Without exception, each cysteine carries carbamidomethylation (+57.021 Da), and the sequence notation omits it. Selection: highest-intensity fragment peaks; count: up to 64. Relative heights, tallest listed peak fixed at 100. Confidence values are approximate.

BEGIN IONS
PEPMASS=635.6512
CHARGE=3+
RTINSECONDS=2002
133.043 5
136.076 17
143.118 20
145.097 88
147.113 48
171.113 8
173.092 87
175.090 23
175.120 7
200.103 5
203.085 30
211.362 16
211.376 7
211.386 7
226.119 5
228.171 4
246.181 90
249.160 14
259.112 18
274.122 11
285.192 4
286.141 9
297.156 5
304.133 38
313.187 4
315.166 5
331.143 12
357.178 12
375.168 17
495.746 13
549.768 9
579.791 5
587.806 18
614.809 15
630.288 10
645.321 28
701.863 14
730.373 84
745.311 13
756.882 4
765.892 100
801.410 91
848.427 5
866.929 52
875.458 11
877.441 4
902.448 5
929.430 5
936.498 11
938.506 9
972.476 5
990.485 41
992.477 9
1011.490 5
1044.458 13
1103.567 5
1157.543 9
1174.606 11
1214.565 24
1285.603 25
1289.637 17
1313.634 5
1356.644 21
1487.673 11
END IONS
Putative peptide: TAMAAGIDAIN[+0.9840]RTEGADVK (0.98)
Monoisotopic mass: 1903.9309 Da; Bonds covered: 13 of 18; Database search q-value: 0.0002; Source protein: Carboxysome shell protein CcmK4 (ccmK4, P73407); Protein positions: 57-75; Observed mass: 1903.932 Da
Fragment assignments:
143.12,int. GI-CO
145.10,a2
147.11,y1
171.11,int. GI
173.09,b2
175.09,int. AM-CO
200.10,int. AAG
203.09,int. AM
228.17,y2-H2O
246.18,y2
274.12,int. AMA
286.14,int. GID
304.13,b3
313.19,int. AAGI
331.14,int. MAAG
357.18,int. AGID
375.17,b4
495.75,y9²⁺
587.81,y11²⁺
645.32,y12²⁺
701.86,y13²⁺
730.37,y14²⁺
756.88,y15-H2O²⁺
765.89,y15²⁺
801.41,y16²⁺
866.93,y17²⁺
875.46,y8
902.45,y18²⁺
972.48,y9-H2O
990.49,y9
1103.57,y10
1174.61,y11
1289.64,y12

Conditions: The sample under study is from Synechocystis sp. PCC 6803 substr. GT-I. Digestion: trypsin. Fragment spectra were generated by HCD and measured on Q Exactive HF.